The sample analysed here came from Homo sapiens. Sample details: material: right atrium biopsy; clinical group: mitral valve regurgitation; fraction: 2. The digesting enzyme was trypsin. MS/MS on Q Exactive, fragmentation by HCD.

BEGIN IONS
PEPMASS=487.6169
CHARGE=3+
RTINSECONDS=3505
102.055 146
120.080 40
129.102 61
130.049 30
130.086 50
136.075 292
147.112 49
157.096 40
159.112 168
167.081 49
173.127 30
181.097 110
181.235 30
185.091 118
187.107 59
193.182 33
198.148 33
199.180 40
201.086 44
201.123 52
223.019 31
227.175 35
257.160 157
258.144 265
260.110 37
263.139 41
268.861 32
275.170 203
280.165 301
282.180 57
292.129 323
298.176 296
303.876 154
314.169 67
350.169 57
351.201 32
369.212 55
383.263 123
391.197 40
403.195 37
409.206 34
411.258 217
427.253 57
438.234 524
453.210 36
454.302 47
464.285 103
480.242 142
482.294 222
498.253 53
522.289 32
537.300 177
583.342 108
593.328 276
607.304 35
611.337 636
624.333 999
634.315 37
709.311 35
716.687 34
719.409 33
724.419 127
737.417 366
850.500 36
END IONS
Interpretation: PSIIAEILSVYQK
Reliability: 99%
Monoisotopic mass: 1459.8286 Da
Precursor error: +0.2 ppm
Bonds covered: 11 of 12
Specificity: one end was not made by the enzyme
Stretches of unproven order: P1-S2
Fragment ions: 147.112 [y1 +K], 275.170 [y2 +Q], 438.234 [y3 +Y], 537.300 [y4 +V], 624.333 [y5 +S], 737.417 [y6 +L], 369.212 [y6++], 850.500 [y7 +I], 185.091 [b2 +PS], 298.176 [b3 +I], 411.258 [b4 +I], 482.294 [b5 +A], 611.337 [b6 +E], 724.419 [b7 +I], 129.102 [y1-H2O], 130.086 [y1-NH3], 257.160 [y2-H2O], 258.144 [y2-NH3], 607.304 [y5-NH3], 719.409 [y6-H2O], 167.081 [b2-H2O], 280.165 [b3-H2O], 464.285 [b5-H2O], 593.328 [b6-H2O], 157.096 [a2], 383.263 [a4], 454.302 [a5], 583.342 [a6], 159.112 [internal SV-CO], 173.127 [internal SI-CO], 187.107 [internal SV], 199.180 [internal II-CO], 201.086 [internal AE], 201.123 [internal SI], 227.175 [internal II], 263.139 [internal VY], 292.129 [internal YQ], 314.169 [internal IAE], 350.169 [internal SVY], 391.197 [internal VYQ], 427.253 [internal IIAE], 102.055 [imm. E], 136.075 [imm. Y]